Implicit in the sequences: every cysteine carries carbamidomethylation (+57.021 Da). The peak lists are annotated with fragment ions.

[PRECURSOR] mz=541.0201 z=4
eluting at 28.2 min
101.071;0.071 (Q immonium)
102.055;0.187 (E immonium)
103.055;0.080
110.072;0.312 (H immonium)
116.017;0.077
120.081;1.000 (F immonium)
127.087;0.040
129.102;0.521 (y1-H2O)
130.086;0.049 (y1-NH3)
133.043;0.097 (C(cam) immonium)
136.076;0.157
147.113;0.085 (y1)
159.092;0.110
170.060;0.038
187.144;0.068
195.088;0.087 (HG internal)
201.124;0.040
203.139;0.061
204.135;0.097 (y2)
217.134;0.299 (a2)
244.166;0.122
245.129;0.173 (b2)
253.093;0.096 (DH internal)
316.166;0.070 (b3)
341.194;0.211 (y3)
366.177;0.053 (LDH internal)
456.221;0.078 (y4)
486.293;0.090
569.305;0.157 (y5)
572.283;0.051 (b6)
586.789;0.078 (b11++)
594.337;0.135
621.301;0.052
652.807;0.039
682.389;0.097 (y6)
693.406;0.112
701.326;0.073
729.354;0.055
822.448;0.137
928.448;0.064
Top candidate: PFAQGALRSEDCFILDHGK
Match probability: 0.99
Next best: n/a
Chemical formula: C95H145N27O29S | Monoisotopic mass: 2160.0422 Da | Mass error: +4.2 ppm | Matched intensity: 71% | Bond coverage: 10 of 18 | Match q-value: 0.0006 | Measured neutral mass: 2160.051 Da | Termini: one end was not made by the enzyme

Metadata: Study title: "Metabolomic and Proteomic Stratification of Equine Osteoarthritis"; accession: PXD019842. The material is from Equus caballus. Synovial fluid from horses with varying osteoarthritis severity was analysed by label-free proteomics, both native and after ProteoMiner depletion. The study aims to find protein markers that stratify osteoarthritis severity. Recorded for this sample: material: synovial fluid; extract: ProteoMiner depleted. Digestion of the proteins employed trypsin. Data acquired on Q Exactive.